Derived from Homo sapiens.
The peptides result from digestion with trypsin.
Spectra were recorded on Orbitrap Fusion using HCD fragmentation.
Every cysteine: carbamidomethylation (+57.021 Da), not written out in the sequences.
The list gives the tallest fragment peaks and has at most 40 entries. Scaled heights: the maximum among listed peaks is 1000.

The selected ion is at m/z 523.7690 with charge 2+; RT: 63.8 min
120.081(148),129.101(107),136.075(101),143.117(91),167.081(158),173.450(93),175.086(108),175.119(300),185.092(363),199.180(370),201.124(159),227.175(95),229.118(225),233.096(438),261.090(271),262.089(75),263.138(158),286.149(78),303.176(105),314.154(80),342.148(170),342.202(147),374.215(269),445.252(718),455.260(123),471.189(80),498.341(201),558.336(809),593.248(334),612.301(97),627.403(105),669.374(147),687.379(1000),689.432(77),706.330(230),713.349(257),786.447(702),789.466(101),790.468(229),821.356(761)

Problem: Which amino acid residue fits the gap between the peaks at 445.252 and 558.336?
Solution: Gap: 113.084 | Match: leucine or isoleucine (L/I) | Residue mass: 113.084

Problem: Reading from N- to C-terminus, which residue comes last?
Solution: R, arginine.

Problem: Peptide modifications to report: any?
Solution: No.

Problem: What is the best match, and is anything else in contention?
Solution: EMVELAAQR
Confidence: secure, 99%
Next best: nothing close

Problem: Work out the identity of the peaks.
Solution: 175.119 (y1) | 201.124 (internal VE-CO) | 229.118 (internal VE) | 233.096 (a2) | 261.090 (b2) | 286.149 (y2-NH3) | 303.176 (y2) | 342.148 (b3-H2O) | 342.202 (internal VEL) | 374.215 (y3) | 445.252 (y4) | 471.189 (b4-H2O) | 558.336 (y5) | 669.374 (y6-H2O) | 687.379 (y6) | 786.447 (y7)

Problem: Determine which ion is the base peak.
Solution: That peak, m/z 687.379, is y6: the last 6 residues (ELAAQR), charge 1+.

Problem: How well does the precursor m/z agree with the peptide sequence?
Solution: The theoretical value, m/z 523.7686, yields a relative error of +0.8 ppm.

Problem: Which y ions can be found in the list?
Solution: y1, y2, y3, y4, y5, y6 and y7.

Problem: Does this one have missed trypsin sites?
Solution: The peptide contains none.